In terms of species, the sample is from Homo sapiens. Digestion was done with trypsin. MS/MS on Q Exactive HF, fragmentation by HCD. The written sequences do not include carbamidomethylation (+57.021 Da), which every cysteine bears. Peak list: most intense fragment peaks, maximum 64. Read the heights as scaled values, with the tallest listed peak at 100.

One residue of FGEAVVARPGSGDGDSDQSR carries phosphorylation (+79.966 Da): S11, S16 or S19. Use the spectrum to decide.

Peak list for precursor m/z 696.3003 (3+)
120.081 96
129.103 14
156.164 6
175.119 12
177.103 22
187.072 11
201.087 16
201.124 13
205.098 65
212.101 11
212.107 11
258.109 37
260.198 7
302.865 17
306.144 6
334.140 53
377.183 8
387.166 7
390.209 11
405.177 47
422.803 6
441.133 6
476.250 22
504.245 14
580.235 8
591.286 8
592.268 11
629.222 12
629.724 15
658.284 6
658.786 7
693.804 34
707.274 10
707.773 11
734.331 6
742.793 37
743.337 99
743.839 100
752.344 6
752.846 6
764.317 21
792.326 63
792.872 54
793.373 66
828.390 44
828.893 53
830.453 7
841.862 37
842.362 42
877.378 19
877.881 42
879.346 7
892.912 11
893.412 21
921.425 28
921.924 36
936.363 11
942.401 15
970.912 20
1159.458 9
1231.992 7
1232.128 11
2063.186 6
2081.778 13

Modified at S11: FGEAVVARPGS(ph)GDGDSDQSR. The site that agrees with y5 at 592.268, y7 at 764.317 and y9 at 936.363 is S11 and not S16. With the modification on S11 there is a fit to y3 at 390.209, y5 at 592.268 and y7 at 764.317; with it on S19 there is not.

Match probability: 99%
Ion assignments: F immonium 120.081 | y1 175.119 | a2 177.103 | internal GE 187.072 | internal EA 201.087 | b2 205.098 | internal GEA 258.109 | a3 306.144 | b3 334.140 | a4 377.183 | b4-H2O 387.166 | y3 390.209 | b4 405.177 | a5 476.250 | b5 504.245 | y12-H3PO4^2 580.235 | y5 592.268 | y12^2 629.222 | y12^2+i 629.724 | y13-H3PO4^2 658.284 | y13-H3PO4^2+i 658.786 | y14-H3PO4^2 693.804 | y13^2 707.274 | y13^2+i 707.773 | y14^2 742.793 | y15-H3PO4^2 743.337 | y15-H3PO4^2+i 743.839 | y7 764.317 | y15^2 792.326 | y16-H3PO4^2 792.872 | y16-H3PO4^2+i 793.373 | y17-H3PO4^2 828.390 | y17-H3PO4^2+i 828.893 | b8 830.453 | y16^2 841.862 | y16^2+i 842.362 | y17^2 877.378 | y8 879.346 | y18-H3PO4^2 892.912 | y18-H3PO4^2+i 893.412 | y19-H3PO4^2 921.425 | y19-H3PO4^2+i 921.924 | y9 936.363 | y12-H3PO4 1159.458